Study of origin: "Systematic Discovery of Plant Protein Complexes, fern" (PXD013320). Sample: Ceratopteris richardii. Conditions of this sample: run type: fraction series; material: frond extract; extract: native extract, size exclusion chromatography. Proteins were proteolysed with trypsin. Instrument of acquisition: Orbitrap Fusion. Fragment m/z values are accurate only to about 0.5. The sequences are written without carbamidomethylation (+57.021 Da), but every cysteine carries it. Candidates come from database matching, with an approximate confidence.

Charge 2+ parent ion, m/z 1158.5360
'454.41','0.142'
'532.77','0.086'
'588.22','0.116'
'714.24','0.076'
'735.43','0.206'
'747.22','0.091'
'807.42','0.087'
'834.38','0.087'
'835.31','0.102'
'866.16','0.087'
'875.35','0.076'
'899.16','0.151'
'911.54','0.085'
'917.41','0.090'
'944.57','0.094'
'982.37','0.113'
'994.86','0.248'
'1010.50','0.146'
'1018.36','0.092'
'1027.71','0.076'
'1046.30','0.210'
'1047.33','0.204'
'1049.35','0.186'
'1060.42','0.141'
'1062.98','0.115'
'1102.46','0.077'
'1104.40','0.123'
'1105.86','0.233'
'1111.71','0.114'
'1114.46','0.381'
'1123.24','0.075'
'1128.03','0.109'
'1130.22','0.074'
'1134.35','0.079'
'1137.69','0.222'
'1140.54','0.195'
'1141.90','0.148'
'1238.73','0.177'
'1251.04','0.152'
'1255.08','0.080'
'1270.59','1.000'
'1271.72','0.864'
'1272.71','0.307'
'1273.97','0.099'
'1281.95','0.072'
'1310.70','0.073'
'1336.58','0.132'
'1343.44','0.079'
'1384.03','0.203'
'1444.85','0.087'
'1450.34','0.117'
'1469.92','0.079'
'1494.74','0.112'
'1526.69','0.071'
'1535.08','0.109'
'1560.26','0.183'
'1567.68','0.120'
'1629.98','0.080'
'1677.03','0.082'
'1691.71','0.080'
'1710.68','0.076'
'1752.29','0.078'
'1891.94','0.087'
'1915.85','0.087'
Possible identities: {"M(+15.99)FEESGYGEPPEIVFWNLR": "high"}
Precursor error: +0.2 ppm; Matched intensity: 31%; Backbone bonds with an ion: 6 of 18; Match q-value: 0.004; Organism: Ceratopteris richardii; Measured neutral mass: 2315.057 Da
Matched peaks:
| m/z | ion |
|---|---|
| 588.22 | y4 |
| 735.43 | y5 |
| 834.38 | y6 |
| 899.16 | b8-H2O |
| 917.41 | b8 |
| 1018.36 | a9 |
| 1046.30 | b9 |
| 1270.59 | y10 |
| 1271.72 | y10 M+1 |
| 1677.03 | y14 |
| 1710.68 | b15-H2O |